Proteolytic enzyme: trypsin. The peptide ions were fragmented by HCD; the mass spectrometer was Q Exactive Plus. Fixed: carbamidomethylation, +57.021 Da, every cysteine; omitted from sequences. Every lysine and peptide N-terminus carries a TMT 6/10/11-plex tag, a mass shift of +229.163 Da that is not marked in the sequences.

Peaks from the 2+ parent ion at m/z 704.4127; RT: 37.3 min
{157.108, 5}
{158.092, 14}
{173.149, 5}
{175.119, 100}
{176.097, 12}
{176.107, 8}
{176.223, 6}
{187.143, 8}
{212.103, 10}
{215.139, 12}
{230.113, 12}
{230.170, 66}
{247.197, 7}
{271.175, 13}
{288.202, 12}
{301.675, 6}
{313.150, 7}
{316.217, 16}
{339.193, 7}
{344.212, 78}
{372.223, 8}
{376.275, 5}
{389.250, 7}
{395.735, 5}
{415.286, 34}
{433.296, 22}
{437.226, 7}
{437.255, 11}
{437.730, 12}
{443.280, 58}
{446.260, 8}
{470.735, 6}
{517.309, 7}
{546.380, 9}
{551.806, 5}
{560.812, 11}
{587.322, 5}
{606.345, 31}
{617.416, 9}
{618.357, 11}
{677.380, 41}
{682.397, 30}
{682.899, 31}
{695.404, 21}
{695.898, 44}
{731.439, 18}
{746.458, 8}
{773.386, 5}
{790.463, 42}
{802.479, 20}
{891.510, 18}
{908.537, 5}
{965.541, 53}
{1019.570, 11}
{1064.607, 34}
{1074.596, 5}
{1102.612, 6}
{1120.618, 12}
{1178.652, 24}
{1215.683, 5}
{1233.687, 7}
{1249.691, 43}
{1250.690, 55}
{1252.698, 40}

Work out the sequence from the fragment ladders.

Precursor (2+) at m/z 704.4127: neutral mass 1406.811 Da.

Reading from the C-terminal end, the y series starts at water plus a proton (19.018):
y1 175.119: +156.101 = R
y2 288.202: +113.083 = L/I
y3 389.250: +101.048 = T
y4 517.309: +128.059 = Q
y5 618.357: +101.048 = T
y6 731.439: +113.082 = L/I
y7 802.479: +71.040 = A
y8 965.541: +163.062 = Y
y9 1064.607: +99.066 = V
End of the y ladder to MH+: 343.21 = N with the terminal +229.16

b series, reading in from the N-terminus, initial value a proton (1.007):
b1 344.212: +343.205 = N with the terminal +229.16
b2 443.280: +99.068 = V
b3 606.345: +163.065 = Y
b4 677.380: +71.035 = A
b5 790.463: +113.083 = L/I
b6 891.510: +101.047 = T
b7 1019.570: +128.060 = Q
b8 1120.618: +101.048 = T
Between the last b ion and the whole peptide (MH+ - H2O): 269.19 = a gap consistent with L/I + R

The matched peptide reads NVYAITQTLR and has a calculated mass of 1406.808 Da. Note that the steps do not separate L from I.

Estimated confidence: 99%
Peak identities:
y(1) 175.119
y(2) 288.202
y(3) 389.250
y(4) 517.309
y(5) 618.357
y(6) 731.439
y(7) 802.479
y(8) 965.541
y(9) 1064.607
b(1) 344.212
b(2) 443.280
b(3) 606.345
b(4) 677.380
b(5) 790.463
b(6) 891.510
b(7) 1019.570
b(8) 1120.618
y(1)-H2O 157.108
y(1)-NH3 158.092
y(2)-NH3 271.175
y(3)-NH3 372.223
b(8)-H2O 1102.612
b(9)-H2O 1215.683
a(1) 316.217
a(2) 415.286
p-H2O++ 695.404
p-NH3++ 695.898
internal-IT-CO 187.143
internal-TQ-H2O 212.103
internal-IT 215.139
internal-TQ 230.113
whole tag 230.170